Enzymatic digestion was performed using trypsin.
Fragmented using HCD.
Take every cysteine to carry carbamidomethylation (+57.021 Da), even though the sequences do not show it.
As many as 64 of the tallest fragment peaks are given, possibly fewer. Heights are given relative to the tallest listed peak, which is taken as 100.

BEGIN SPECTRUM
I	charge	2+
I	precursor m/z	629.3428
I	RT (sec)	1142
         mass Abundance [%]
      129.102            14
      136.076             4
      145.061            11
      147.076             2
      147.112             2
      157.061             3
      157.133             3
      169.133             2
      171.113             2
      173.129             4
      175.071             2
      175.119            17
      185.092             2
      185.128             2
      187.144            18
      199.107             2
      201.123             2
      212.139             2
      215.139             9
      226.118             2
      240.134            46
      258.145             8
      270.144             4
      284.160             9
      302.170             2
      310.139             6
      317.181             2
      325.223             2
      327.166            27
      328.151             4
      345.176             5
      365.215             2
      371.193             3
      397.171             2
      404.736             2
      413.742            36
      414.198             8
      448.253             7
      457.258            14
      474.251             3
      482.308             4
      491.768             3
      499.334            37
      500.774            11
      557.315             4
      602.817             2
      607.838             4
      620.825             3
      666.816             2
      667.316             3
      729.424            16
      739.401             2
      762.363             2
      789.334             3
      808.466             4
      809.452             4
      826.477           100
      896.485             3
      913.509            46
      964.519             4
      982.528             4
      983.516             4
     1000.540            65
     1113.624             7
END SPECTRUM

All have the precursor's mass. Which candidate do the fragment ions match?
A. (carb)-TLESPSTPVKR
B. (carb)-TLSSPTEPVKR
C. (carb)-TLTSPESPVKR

B

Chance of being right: 99%
What each peak is: 145.061 = b1; 147.076 = SS-CO internal; 157.061 = SS-H2O internal; 171.113 = PT-CO internal; 173.129 = LS-CO internal; 175.071 = SS internal; 175.119 = y1; 185.092 = SP internal; 199.107 = PT internal; 201.123 = LS internal; 240.134 = b2-H2O; 258.145 = b2; 310.139 = PTE-H2O internal; 317.181 = a3; 325.223 = PVK internal; 327.166 = b3-H2O; 328.151 = PTE internal; 345.176 = b3; 365.215 = y6++; 404.736 = y7-H2O++; 413.742 = y7++; 414.198 = b4-H2O; 448.253 = y8-H2O++; 457.258 = y8++; 482.308 = y4-NH3; 491.768 = y9-H2O++; 499.334 = y4; 500.774 = y9++; 557.315 = y10++; 620.825 = parent-NH3++; 729.424 = y6; 808.466 = y7-H2O; 809.452 = y7-NH3; 826.477 = y7; 896.485 = y8-NH3; 913.509 = y8; 982.528 = y9-H2O; 983.516 = y9-NH3; 1000.540 = y9; 1113.624 = y10